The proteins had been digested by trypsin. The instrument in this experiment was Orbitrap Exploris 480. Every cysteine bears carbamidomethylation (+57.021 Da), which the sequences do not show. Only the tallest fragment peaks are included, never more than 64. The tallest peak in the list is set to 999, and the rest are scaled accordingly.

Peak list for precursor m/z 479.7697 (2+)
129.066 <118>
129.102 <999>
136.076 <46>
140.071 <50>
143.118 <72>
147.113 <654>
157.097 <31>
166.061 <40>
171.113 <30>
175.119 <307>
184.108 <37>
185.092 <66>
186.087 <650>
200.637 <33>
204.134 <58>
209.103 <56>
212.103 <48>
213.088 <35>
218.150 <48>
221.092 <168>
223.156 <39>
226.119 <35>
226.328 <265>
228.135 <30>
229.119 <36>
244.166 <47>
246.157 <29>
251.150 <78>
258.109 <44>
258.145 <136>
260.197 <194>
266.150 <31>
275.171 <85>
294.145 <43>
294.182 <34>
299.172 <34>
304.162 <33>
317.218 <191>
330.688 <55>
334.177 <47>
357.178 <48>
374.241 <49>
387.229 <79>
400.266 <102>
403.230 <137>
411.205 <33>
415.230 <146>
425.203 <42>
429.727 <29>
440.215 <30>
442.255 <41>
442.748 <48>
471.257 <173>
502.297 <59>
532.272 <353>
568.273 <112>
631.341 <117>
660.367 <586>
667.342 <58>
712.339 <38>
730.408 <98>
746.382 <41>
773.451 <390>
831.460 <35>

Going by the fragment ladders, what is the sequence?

Converting the precursor at m/z 479.7697 (2+) to neutral mass gives 957.525 Da.

y series, C-terminal residue first, counted from water plus a proton (19.018):
y1 175.119: +156.101 = R
y2 304.162: +129.043 = E
y3 403.230: +99.068 = V
y4 532.272: +129.042 = E
y5 660.367: +128.095 = K
y6 773.451: +113.084 = L/I
Last y ion to MH+: 185.08 = tentatively A + N, or G + Q, order unknown

b-ion ladder, read starting at the N-terminus, from a single proton (1.007):
b2 186.087: +185.080 = tentatively A + N, or G + Q, order unknown
b3 299.172: +113.085 = L/I

Sequence with mass gaps: [185.080]LKEVER. Mass does not tell L from I, so L stands for either.

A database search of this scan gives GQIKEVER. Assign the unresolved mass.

GQ accounts for the 185.080 gap (calc. 185.080).
Its calculated mass is 957.524 Da, and the precursor gives 957.525.

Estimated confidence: confident, 99%
Fragment annotation:
| m/z | ion |
|---|---|
| 175.119 | y1 |
| 186.087 | b2 |
| 299.172 | b3 |
| 304.162 | y2 |
| 330.688 | y5²⁺ |
| 387.229 | y6²⁺ |
| 403.230 | y3 |
| 442.255 | y7-H2O²⁺ |
| 442.748 | y7-NH3²⁺ |
| 471.257 | precursor-NH3²⁺ |
| 532.272 | y4 |
| 660.367 | y5 |
| 773.451 | y6 |